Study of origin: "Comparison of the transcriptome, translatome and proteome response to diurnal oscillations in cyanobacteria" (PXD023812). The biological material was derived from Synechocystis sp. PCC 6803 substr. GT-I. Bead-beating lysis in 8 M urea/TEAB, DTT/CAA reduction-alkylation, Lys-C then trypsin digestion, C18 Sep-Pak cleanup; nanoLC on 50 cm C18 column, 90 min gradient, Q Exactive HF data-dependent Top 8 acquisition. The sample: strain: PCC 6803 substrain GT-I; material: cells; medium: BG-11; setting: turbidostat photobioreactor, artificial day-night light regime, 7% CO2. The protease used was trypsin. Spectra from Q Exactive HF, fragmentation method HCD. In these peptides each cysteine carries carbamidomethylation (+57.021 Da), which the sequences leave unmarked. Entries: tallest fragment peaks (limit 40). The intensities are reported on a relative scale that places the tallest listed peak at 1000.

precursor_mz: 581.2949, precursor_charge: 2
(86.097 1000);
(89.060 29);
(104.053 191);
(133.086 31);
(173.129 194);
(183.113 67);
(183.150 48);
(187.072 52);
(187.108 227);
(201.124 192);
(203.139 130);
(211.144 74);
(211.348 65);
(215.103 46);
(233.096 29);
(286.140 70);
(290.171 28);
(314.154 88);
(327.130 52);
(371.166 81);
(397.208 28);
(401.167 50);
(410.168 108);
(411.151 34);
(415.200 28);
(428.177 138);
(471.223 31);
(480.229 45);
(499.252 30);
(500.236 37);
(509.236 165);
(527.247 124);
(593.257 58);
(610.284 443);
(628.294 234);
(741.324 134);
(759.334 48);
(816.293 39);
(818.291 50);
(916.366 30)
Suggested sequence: [+26.0157]-QGDTVTMISLA (confidence 0.90)
Monoisotopic mass: 1160.5747 Da
Error: +0.4 ppm
Matched intensity: 74%
Cleavages seen: 7 of 10
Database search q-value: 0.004
Protein match: Phycobilisome 32.1 kDa linker polypeptide, phycocyanin-associated, rod 2 (cpcC2, P73204)
Protein positions: 263-273
Organism: Synechocystis sp.
Ions assigned:
(86.097 1000) = imm. L/I;
(89.060 29) = unknown;
(104.053 191) = imm. M;
(133.086 31) = unknown;
(173.129 194) = internal TV-CO;
(183.113 67) = internal TV-H2O;
(183.150 48) = unknown;
(187.072 52) = unknown;
(187.108 227) = unknown;
(201.124 192) = internal TV;
(203.139 130) = y2;
(211.144 74) = unknown;
(211.348 65) = unknown;
(215.103 46) = unknown;
(233.096 29) = internal TM;
(286.140 70) = unknown;
(290.171 28) = y3;
(314.154 88) = unknown;
(327.130 52) = b3;
(371.166 81) = unknown;
(397.208 28) = unknown;
(401.167 50) = unknown;
(410.168 108) = b4-H2O;
(411.151 34) = b4-NH3;
(415.200 28) = unknown;
(428.177 138) = b4;
(471.223 31) = unknown;
(480.229 45) = unknown;
(499.252 30) = a5;
(500.236 37) = unknown;
(509.236 165) = b5-H2O;
(527.247 124) = b5;
(593.257 58) = unknown;
(610.284 443) = b6-H2O;
(628.294 234) = b6;
(741.324 134) = b7-H2O;
(759.334 48) = b7;
(816.293 39) = unknown;
(818.291 50) = unknown;
(916.366 30) = unknown